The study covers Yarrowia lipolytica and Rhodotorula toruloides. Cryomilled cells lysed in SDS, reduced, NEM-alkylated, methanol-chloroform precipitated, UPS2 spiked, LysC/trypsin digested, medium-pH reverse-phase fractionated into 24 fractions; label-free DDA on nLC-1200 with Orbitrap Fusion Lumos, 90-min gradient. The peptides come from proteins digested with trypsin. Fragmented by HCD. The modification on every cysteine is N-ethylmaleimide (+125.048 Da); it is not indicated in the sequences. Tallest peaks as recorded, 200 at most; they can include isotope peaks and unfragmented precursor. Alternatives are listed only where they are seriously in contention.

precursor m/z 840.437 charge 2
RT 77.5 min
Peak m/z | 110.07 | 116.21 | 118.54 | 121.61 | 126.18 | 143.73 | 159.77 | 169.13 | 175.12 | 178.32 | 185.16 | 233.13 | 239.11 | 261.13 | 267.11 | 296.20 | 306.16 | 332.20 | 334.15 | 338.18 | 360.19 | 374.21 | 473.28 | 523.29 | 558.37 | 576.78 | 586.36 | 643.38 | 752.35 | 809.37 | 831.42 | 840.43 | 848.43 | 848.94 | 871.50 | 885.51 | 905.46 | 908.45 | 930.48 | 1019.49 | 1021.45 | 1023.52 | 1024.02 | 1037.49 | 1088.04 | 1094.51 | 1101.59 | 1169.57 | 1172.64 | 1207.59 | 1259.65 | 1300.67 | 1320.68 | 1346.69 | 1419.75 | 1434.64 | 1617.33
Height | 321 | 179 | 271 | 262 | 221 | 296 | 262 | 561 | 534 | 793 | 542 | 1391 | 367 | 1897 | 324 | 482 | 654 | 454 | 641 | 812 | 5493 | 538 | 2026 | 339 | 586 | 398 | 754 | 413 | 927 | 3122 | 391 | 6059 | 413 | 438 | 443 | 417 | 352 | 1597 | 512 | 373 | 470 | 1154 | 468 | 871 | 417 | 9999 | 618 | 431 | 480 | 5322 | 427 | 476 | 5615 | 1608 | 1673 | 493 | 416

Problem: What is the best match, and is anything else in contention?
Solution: M(ox)LVLLGEVGGVEEYR (high)

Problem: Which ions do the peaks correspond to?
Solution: 175.12 (y1); 233.13 (a2); 261.13 (b2); 296.20 (b3-64); 332.20 (a3); 338.18 (y2); 360.19 (b3); 473.28 (b4); 558.37 (a5); 586.36 (b5); 643.38 (b6); 752.35 (y6); 809.37 (y7); 840.43 (parent(2+)); 871.50 (b8); 908.45 (y8); 1037.49 (y9); 1094.51 (y10); 1207.59 (y11); 1320.68 (y12); 1419.75 (y13)

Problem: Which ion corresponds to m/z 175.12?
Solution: The peak at m/z 175.12 is y1: the last residue (R), charge 1+.